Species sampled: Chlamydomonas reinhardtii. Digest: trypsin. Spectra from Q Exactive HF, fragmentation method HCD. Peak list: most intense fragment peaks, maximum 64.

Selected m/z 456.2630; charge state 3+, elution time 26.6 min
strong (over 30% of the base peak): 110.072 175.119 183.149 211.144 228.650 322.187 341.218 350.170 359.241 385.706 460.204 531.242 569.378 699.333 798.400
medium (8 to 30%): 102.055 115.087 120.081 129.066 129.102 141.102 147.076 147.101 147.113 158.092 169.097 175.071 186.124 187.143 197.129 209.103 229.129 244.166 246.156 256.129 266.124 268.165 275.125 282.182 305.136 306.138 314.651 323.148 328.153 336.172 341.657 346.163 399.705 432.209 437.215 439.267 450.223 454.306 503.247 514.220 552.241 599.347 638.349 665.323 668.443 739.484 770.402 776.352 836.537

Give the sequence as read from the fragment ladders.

The precursor, m/z 456.2630 with charge state 3+, has neutral mass 1365.767 Da.

Reading the y ions from the C-terminus, with water plus a proton (19.018) as the start:
y1 175.119: +156.101 = R
y2 246.156: +71.037 = A
y3 359.241: +113.085 = L/I
y5 569.378: +210.137 = a gap that may be L/I + P (this step gives no order)
y6 668.443: +99.065 = V
y7 739.484: +71.041 = A
y8 836.537: +97.053 = P
Gap between the last y ion and the whole peptide (MH+): 530.24 = a gap of unknown composition

Take a proton (1.007) as the start and read the b series from the N-terminus:
b? 323.148: +322.141 = a gap of unknown composition
b? 460.204: +137.056 = H
b? 531.242: +71.038 = A
b? 699.333: +168.091 = a gap that may be A + P (this step gives no order)
b? 798.400: +99.067 = V

So far the sequence reads [gap 322.141]HAPAV[gap 210.137]LAR, with masses in place of the unread parts. L = Leu or Ile.

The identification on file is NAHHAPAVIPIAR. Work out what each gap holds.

- NAH: calculated 322.139, observed 322.141
- IP: calculated 210.137, observed 210.137
Whole peptide: calculated 1365.763 Da, measured 1365.767.

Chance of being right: 99%
Marked peaks: {"immonium H": 110.072, "int. AP-CO": 141.102, "a2": 158.092, "int. AP": 169.097, "y1": 175.119, "int. IP-CO": 183.149, "int. AH": 209.103, "int. IP": 211.144, "y4^2+": 228.650, "y2-NH3": 229.129, "y2": 246.156, "b5^2+": 266.124, "int. PAV": 268.165, "int. HH": 275.125, "int. PIA": 282.182, "b3-H2O": 305.136, "b6-NH3^2+": 306.138, "b6^2+": 314.651, "b3": 323.148, "b7-NH3^2+": 341.657, "int. AHH": 346.163, "b7^2+": 350.170, "y3": 359.241, "b8^2+": 399.705, "a4": 432.209, "y4-NH3": 439.267, "b4": 460.204, "a5": 503.247, "b5-NH3": 514.220, "b5": 531.242, "y5": 569.378, "y6": 668.443, "b7": 699.333, "y7": 739.484, "a8": 770.402, "b8": 798.400, "y8": 836.537}